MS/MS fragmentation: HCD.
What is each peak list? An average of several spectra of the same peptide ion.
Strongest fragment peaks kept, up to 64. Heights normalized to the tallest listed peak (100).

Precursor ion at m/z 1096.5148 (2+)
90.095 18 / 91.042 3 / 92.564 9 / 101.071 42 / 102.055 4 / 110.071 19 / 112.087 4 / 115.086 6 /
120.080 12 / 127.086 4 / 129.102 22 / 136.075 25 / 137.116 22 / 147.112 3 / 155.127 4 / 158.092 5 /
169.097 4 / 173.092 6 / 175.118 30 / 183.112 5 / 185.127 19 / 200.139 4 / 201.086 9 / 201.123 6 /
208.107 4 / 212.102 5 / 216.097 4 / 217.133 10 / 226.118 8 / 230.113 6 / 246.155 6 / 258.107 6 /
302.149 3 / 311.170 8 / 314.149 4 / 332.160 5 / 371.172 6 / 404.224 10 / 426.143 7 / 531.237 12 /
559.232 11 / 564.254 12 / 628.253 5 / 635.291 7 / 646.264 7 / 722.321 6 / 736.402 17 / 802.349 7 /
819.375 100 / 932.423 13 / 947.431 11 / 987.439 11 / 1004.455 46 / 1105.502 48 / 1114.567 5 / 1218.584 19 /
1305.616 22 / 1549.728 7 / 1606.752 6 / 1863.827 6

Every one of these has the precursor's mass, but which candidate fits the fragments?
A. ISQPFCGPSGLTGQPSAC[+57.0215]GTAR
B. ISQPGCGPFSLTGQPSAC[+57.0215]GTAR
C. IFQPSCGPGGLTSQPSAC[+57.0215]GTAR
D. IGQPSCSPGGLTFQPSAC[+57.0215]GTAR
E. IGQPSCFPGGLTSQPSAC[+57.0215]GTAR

Option B. Matched ions (b and y): 14 for A, 17 for B, 9 for C, 9 for D and 10 for E.

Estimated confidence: 99%
Peak annotations: {"819.38": "y8", "1105.50": "y11", "1004.46": "y10", "101.07": "imm(Q)", "175.12": "y1", "1305.62": "y13", "1218.58": "y12", "932.42": "y19++", "120.08": "imm(F)", "564.25": "y5", "559.23": "internal PGCGPF", "947.43": "y9", "404.22": "y4", "311.17": "b3-H2O", "226.12": "internal QP", "802.35": "y8-NH3", "635.29": "y6", "1549.73": "y15", "246.16": "y2", "1863.83": "y19", "1606.75": "y16", "722.32": "y7", "230.11": "internal GTA", "173.09": "internal TA", "201.12": "b2", "332.16": "internal PFS", "212.10": "internal GTA-H2O", "183.11": "b2-H2O", "158.09": "y1-NH3", "314.15": "internal PFS-H2O", "216.10": "internal SQ", "112.09": "imm(R-NH3)", "302.15": "internal GPF"}